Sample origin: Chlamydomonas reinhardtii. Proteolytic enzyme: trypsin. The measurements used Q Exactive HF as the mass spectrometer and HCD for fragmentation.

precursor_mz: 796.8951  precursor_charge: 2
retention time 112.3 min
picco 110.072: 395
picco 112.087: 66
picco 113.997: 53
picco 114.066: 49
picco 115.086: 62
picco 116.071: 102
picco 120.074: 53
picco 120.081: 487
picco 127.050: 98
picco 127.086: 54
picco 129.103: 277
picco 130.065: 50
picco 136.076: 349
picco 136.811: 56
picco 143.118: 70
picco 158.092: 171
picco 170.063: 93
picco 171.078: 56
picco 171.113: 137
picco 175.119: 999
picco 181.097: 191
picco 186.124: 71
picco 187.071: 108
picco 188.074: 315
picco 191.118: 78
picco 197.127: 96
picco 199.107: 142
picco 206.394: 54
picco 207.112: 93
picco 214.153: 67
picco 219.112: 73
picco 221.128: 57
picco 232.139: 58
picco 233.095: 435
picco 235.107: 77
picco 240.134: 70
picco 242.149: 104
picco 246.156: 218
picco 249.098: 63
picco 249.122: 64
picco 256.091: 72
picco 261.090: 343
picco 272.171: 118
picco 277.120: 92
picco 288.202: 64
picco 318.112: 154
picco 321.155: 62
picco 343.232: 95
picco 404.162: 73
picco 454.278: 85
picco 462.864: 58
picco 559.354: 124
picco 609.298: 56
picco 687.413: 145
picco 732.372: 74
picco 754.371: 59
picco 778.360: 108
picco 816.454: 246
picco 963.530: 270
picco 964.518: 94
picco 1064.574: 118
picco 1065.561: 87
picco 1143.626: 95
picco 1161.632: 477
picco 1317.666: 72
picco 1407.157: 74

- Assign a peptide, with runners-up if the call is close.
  {"MEGNPTFEQASLLR": "confident, 99%"}

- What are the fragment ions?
  m/z 175.12: y1
m/z 288.20: y2
m/z 559.35: y5
m/z 687.41: y6
m/z 816.45: y7
m/z 963.53: y8
m/z 1064.57: y9
m/z 1161.63: y10
m/z 261.09: b2
m/z 318.11: b3
m/z 158.09: y1-NH3
m/z 1143.63: y10-H2O
m/z 233.10: a2
m/z 171.11: internal PT-CO
m/z 181.10: internal PT-H2O
m/z 187.07: internal EG
m/z 199.11: internal PT
m/z 221.13: internal TF-CO
m/z 249.12: internal TF
m/z 277.12: internal FE
m/z 112.09: imm. R-NH3
m/z 120.08: imm. F

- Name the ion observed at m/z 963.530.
  The peak at m/z 963.530 belongs to y8, i.e. the last 8 residues (FEQASLLR), charge 1+.

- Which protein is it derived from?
  MIR domain-containing protein (CHLRE_16g665450v5, A0A2K3CTW4), residues 1944 to 1957.

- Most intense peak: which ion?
  The peak at m/z 175.119 comes from y1, that is, the last residue (R), charge 1+.

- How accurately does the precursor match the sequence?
  The calculated m/z equals 796.8905; accordingly, the error equals +5.8 ppm.